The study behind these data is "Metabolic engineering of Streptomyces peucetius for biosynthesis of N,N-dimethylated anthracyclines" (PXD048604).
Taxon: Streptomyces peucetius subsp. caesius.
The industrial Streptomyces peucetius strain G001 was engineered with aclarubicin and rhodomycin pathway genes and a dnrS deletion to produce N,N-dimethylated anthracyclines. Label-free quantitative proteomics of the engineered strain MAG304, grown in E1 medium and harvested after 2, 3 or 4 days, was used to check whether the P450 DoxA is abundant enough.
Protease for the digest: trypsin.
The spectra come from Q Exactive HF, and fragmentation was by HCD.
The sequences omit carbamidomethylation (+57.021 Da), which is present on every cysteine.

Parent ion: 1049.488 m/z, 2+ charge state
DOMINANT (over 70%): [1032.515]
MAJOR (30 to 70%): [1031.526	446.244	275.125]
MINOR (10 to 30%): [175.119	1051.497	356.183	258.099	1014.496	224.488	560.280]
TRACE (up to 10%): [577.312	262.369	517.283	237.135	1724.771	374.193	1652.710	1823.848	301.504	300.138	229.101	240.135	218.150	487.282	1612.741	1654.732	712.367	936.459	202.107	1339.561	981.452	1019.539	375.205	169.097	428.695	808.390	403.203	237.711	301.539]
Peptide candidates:
  HHVISNASCTTNCVAPMAK, probability 90%
PTMs: only the fixed ones
Monoisotopic mass: 2096.9554 Da
Bond coverage: 7 of 18
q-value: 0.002
Protein: Type I glyceraldehyde-3-phosphate dehydrogenase (gap, A0ABY6I3E6)
Order not shown by the fragments: S5-A7, S8-V14, P16-M17, A18-K19
Assignments: [(218.150, "y2"), (275.125, "b2"), (300.138, "int APM"), (356.183, "b3-H2O"), (374.193, "b3"), (446.244, "y4"), (487.282, "b4"), (517.283, "y5"), (1339.561, "y12"), (1652.710, "b15"), (1724.771, "y16"), (1823.848, "y17")]